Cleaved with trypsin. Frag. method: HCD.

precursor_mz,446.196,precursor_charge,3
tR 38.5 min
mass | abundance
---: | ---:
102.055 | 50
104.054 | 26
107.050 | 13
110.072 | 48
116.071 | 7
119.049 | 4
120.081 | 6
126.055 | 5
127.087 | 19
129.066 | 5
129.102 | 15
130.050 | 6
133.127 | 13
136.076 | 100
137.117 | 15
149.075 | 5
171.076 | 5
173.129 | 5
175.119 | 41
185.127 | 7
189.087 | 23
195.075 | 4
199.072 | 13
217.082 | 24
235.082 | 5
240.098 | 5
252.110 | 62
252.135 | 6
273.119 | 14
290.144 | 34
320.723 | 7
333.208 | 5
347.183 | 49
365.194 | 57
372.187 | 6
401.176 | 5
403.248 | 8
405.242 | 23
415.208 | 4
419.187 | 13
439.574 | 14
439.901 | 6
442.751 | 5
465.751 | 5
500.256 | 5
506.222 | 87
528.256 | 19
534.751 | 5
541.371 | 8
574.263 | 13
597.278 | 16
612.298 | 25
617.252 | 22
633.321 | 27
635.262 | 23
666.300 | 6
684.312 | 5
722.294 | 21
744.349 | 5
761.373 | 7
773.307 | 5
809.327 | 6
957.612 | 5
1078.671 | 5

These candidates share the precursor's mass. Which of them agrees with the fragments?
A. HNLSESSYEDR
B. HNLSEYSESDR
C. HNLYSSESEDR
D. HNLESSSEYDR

C, HNLYSSESEDR. Ion types: b and y; matched: 5 for A, 5 for B, 10 for C and 4 for D.

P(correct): 99%
Peaks accounted for:
- 102.055: imm(E)
- 110.072: imm(H)
- 136.076: imm(Y)
- 175.119: y1
- 189.087: int SE-28
- 199.072: int SE-18
- 217.082: int SE
- 235.082: b2-17
- 252.110: b2
- 273.119: y2-17
- 290.144: y2
- 347.183: b3-18
- 365.194: b3
- 401.176: y3-18
- 419.187: y3
- 506.222: y4
- 528.256: b4
- 597.278: b5-18
- 617.252: y5-18
- 635.262: y5
- 684.312: b6-18
- 722.294: y6
- 809.327: y7